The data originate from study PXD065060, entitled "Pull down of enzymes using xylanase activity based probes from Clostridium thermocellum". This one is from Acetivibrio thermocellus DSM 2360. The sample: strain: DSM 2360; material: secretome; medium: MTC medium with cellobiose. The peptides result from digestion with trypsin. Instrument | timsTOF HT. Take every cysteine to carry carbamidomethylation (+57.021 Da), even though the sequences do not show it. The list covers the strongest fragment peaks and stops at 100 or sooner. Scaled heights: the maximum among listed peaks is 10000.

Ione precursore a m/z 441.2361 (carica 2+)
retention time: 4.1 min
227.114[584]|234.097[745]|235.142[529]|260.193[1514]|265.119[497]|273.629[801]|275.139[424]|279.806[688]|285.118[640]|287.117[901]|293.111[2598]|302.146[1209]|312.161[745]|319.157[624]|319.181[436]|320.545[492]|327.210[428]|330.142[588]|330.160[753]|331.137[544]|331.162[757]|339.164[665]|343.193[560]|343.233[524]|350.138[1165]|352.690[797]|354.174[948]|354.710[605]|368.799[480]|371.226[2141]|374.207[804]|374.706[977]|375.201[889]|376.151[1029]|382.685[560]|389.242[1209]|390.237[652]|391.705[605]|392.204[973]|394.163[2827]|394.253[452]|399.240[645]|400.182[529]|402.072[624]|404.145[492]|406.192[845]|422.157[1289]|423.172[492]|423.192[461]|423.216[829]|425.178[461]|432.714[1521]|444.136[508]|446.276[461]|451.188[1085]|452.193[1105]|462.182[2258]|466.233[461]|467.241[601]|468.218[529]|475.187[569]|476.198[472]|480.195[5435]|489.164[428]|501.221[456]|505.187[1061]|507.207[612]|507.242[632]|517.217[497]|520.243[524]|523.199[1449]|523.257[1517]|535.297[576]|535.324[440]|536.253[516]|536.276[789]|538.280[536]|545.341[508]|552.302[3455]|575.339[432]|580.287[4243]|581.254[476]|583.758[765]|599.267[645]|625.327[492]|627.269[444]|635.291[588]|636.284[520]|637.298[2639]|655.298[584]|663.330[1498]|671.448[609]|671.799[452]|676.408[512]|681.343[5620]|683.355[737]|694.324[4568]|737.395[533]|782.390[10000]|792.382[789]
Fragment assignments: 782.390 y6 | 681.343 y5 | 552.302 y4 | 371.226 y3-H2O | 432.714 p-NH3(2+) | 260.193 y2 | 663.330 y5-H2O | 523.199 int TEYE | 422.157 int EYE | 389.242 y3 | 330.160 b3 | 312.161 b3-H2O | 391.705 y6(2+) | 404.145 int EYE-H2O
What it could be:
* VTEYELK, 98%
Formula: C40H64N8O14 | Monoisotopic mass: 880.4542 Da | Backbone bonds with an ion: 5 of 6 | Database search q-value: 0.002 | Protein match: Copper amine oxidase-like domain-containing protein (Cthe_1912, A3DGQ2) | Species: Acetivibrio thermocellus | Neutral mass: 880.458 Da